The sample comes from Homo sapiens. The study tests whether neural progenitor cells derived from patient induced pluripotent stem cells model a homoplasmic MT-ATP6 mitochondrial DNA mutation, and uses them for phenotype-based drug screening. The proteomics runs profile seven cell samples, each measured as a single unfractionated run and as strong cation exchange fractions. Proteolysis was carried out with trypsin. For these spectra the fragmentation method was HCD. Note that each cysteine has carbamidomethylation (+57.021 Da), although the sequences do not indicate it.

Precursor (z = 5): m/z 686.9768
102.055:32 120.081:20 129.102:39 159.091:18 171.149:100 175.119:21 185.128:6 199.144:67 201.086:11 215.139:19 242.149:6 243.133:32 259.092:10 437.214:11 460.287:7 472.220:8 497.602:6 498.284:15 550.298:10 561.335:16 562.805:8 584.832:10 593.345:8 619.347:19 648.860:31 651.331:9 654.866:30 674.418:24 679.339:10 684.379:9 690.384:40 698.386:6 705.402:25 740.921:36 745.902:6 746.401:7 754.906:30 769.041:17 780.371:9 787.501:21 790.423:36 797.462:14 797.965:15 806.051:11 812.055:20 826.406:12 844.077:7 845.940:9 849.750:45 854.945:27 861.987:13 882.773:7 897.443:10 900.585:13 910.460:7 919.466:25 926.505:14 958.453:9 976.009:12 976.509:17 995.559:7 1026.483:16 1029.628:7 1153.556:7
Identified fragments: 175.119 is y(1) +R; 995.559 is y(8); 498.284 is y(8) 2+; 562.805 is y(9) 2+ +E; 619.347 is y(10) 2+ +L; 654.866 is y(11) 2+ +A; 690.384 is y(12) 2+ +A; 754.906 is y(13) 2+ +E; 790.423 is y(14) 2+ +A; 854.945 is y(15) 2+ +E; 919.466 is y(16) 2+ +E; 976.009 is y(17) 2+ +L; 584.832 is b(10) 2+; 648.860 is b(11) 2+ +Q; 705.402 is b(12) 2+ +L; 740.921 is b(13) 2+ +A; 797.462 is b(14) 2+ +L; 861.987 is b(15) 2+ +E; 926.505 is b(16) 2+ +E; 745.902 is y(13)-H2O 2+; 845.940 is y(15)-H2O 2+; 910.460 is y(16)-H2O 2+; 120.081 is b(2)-H2O 2+; 102.055 is imm. E; 746.401 is y(13)-H2O 2+ iso1; 797.965 is b(14) 2+ iso1; 976.509 is y(17) 2+ iso1
Suggested sequence: KQIELEKADIQLALEEAEAALEHEEAKILR [0.90]
PTMs: none | Formula: C150H252N40O51 | Monoisotopic mass: 3429.8355 Da | Error: +3.5 ppm | Explained intensity: 45% | Organism: Homo sapiens | Measured neutral mass: 3429.848 Da